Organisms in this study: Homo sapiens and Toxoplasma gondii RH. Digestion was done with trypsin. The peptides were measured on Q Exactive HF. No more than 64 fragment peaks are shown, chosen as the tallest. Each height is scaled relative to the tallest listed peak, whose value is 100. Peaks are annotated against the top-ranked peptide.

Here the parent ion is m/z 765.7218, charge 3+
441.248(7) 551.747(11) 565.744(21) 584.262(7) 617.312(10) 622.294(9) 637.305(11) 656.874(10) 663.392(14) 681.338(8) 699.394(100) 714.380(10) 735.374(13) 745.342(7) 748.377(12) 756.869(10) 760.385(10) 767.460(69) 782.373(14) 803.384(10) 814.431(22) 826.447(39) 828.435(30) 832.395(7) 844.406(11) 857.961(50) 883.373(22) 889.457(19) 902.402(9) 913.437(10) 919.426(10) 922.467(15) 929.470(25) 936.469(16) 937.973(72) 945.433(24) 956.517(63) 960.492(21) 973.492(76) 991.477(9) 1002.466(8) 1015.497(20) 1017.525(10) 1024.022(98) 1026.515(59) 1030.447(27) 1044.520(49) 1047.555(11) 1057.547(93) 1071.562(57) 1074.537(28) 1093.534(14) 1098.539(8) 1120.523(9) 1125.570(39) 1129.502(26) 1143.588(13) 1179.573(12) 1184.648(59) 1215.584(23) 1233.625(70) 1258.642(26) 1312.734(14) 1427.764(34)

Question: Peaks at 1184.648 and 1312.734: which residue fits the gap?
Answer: The distance between the peaks is 128.086, which fits the residue mass of lysine (K), 128.095.

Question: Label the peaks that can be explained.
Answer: 699.39 = y6, 828.44 = y7 +E, 956.52 = y8 +K, 1071.56 = y9 +D, 1184.65 = y10 +L, 1312.73 = y11 +K, 656.87 = y11++, 1427.76 = y12 +D, 714.38 = y12++, 814.43 = y14++ +SI, 857.96 = y15++ +S, 937.97 = y16++ +C[+57.0215], 973.49 = y17++ +A, 1024.02 = y18++ +T, 1074.54 = y19++ +T, 929.47 = y16-NH3++, 1015.50 = y18-NH3++, 1002.47 = b18-H2O++

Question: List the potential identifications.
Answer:
* FTTAC[+57.0215]SSIDKLDKEPWAAVR (99%)

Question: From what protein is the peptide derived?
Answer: Histidine--tRNA ligase, cytoplasmic (TGVEG_280600, V4ZDJ3, Toxoplasma gondii), residues 919 to 938 (not unique: other genes encoding it, 1).

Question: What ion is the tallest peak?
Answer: The annotation at m/z 699.394 is y6, which stands for the last 6 residues (PWAAVR), charge 1+.

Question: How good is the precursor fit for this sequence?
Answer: Taking 765.7194 as the calculated m/z, the error equals +3.1 ppm.

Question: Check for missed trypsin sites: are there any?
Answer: Total missed: 2 (after K10 and K13).